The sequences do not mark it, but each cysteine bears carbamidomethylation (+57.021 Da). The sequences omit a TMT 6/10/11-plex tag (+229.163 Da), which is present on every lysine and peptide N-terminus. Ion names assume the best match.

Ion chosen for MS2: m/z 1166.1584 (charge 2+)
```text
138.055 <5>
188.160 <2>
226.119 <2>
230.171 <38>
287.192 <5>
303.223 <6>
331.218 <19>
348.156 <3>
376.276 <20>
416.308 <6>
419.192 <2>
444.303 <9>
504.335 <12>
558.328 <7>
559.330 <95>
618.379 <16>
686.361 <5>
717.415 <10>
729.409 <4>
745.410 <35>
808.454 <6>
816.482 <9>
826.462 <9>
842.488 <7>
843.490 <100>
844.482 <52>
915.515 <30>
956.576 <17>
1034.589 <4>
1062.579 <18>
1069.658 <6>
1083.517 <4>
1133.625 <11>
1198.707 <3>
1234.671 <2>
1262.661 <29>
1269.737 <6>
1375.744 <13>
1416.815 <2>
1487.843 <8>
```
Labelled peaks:
y1 376.276
y2 504.335
y3 618.379
y5 843.490
y6 956.576
y7 1069.658
y8 1198.707
y9 1269.737
y10 1416.815
y11 1487.843
b1 331.218
b2 444.303
b3 559.330
b4 745.410
b5 844.482
b6 915.515
b7 1062.579
b8 1133.625
b9 1262.661
b10 1375.744
y4-NH3 729.409
b5-H2O 826.462
a1 303.223
a2 416.308
a4 717.415
a5 816.482
a7 1034.589
a9 1234.671
int. PQ 226.119
int. FAE 348.156
int. AFAE 419.192
cleaved tag 230.171
Peptide candidates:
* TIDWVAFAEIIPQNQK: 0.99
Mods: only the fixed ones; Mass error: -0.8 ppm; Explained intensity: 94%; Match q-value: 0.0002; Protein's organism: Homo sapiens

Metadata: The sample was sourced from Homo sapiens. Experimental condition: material: lung tissue; clinical group: never-smoker lung adenocarcinoma without EGFR or ALK alteration; extract: tryptic peptides, high-pH reversed-phase fraction, global proteome; fraction: 17. The sample was digested using trypsin. The measurements used Q Exactive as the mass spectrometer and HCD for fragmentation.